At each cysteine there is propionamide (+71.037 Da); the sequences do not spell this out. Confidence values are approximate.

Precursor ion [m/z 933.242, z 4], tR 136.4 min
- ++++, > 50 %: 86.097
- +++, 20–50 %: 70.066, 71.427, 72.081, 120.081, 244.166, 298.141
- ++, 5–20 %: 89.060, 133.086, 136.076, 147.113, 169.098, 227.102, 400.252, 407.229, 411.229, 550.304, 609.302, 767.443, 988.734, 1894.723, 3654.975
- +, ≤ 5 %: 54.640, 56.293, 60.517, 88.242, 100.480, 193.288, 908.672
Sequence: EHVLAYFLPEAPAELLQIFDEAALEVVLAMYPK
P(correct): 0.60
Close rivals: something unlisted - 0.40
Observed mass: 3728.939 Da
Fragment assignments: 86.097 imm. L/I; 120.081 imm. F; 72.081 imm. V; 298.141 int PEA; 70.066 imm. P; 244.166 y(2); 227.102 int PE; 407.229 y(3); 609.302 y(5); 136.076 imm. Y; 411.229 y(7)(2+); 169.098 int AP; 550.304 b(5); 147.113 y(1)

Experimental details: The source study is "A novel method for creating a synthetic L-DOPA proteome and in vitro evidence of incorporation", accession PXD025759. Species of origin: Homo sapiens. Sample details: strain: SH-SY5Y; material: cell lysate tryptic digest (pooled, untreated cells); treatment: tyrosinase conversion; dose: tyrosinase:peptide 1:1. Protease used: trypsin. Which instrument? Q Exactive.